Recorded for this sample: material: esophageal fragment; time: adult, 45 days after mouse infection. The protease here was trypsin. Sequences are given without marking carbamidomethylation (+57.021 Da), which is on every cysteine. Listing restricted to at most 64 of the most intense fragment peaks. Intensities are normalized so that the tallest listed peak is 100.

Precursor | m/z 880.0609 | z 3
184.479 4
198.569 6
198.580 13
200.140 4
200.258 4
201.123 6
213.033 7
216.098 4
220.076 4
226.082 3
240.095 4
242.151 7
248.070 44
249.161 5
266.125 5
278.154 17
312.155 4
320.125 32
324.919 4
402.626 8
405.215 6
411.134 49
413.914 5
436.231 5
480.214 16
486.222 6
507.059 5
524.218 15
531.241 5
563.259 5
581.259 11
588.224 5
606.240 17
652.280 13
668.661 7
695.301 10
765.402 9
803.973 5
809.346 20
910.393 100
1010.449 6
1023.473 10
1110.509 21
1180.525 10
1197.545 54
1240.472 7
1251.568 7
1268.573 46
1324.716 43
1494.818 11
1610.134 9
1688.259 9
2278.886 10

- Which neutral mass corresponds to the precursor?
  Take the m/z, subtract 1.00728, multiply what remains by 3, and you get 2637.161 Da.

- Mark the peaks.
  {"y2": 278.154, "y4": 480.214, "y5": 581.259, "y6": 695.301, "y7": 809.346, "y8": 910.393, "y9": 1023.473, "y10": 1110.509, "y11": 1197.545, "y12": 1268.573, "b2": 248.070, "b3": 411.134, "b4": 524.218, "b5": 652.280, "y11-NH3": 1180.525, "b11-NH3": 1240.472, "a2": 220.076, "int(SL)": 201.123, "int(QS)": 216.098, "int(LQ)": 242.151, "int(YLQ)": 405.215}

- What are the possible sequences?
  1) SCYLQSTSENSLASSITNNTSDMK, probability 0.99